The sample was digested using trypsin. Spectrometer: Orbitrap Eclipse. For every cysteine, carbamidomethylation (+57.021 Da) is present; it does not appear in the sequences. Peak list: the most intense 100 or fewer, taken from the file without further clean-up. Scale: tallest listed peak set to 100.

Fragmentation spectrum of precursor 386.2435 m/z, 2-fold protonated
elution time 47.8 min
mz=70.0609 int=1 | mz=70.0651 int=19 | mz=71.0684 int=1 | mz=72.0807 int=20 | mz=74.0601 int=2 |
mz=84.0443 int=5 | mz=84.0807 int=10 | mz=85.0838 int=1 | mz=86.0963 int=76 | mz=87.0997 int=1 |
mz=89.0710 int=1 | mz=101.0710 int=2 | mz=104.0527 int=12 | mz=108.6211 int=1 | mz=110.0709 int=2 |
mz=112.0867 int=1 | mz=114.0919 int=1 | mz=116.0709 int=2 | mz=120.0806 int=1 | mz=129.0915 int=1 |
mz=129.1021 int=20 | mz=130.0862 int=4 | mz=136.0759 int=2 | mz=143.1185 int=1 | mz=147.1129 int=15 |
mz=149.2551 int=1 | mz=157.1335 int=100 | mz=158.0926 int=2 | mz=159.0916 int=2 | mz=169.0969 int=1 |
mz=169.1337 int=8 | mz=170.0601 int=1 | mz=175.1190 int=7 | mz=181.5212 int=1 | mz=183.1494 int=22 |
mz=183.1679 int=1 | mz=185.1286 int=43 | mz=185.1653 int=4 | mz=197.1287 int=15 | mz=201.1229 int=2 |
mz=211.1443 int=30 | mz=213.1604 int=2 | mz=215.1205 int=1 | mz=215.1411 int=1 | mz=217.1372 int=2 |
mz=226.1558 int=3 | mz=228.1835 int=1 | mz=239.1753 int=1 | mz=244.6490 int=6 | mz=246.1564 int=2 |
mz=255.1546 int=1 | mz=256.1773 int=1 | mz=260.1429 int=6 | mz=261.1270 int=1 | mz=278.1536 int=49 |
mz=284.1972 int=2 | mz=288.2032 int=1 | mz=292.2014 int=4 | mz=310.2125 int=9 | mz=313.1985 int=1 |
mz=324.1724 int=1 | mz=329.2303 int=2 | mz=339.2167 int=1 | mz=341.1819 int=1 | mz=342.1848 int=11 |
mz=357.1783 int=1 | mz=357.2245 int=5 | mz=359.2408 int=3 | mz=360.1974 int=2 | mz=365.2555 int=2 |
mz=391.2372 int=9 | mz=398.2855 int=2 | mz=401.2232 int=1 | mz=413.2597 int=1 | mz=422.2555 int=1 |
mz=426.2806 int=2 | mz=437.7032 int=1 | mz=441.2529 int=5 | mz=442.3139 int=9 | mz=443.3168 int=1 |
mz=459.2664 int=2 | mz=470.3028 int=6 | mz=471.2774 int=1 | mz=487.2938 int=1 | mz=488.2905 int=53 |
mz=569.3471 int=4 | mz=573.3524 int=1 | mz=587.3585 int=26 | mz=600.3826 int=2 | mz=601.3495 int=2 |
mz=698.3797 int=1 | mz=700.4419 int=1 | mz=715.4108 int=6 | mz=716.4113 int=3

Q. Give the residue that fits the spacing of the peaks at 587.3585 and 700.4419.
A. Gap: 113.0834 | Match: leucine or isoleucine (L/I) | Residue mass: 113.0841

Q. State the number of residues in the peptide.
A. It contains 7 residues.

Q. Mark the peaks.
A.
147.1129: y1
278.1536: y2
391.2372: y3
488.2905: y4
244.6490: y4^2
587.3585: y5
700.4419: y6
185.1286: b2
284.1972: b3
129.1021: y1-H2O
130.0862: y1-NH3
260.1429: y2-H2O
261.1270: y2-NH3
157.1335: a2
169.1337: int. VP-CO
183.1494: int. PI-CO
185.1653: int. IV-CO
197.1287: int. VP
211.1443: int. PI
213.1604: int. IV
310.2125: int. IVP
342.1848: int. PIM
441.2529: int. VPIM
70.0651: imm. P
72.0807: imm. V
84.0807: imm. K-NH3
86.0963: imm. L/I
104.0527: imm. M
71.0684: imm. P isotope
85.0838: imm. K-NH3 isotope
87.0997: imm. L/I isotope

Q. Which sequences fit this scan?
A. AIVPIMK (99%)
Probably co-isolated: RVTIMPKDIQLAR, charge 4, m/z 385.98; its peaks: y1 175.1190, y2 246.1564, b2 256.1773, b3 357.2245, y3 359.2408, y5 600.3826, b5 601.3495, y6 715.4108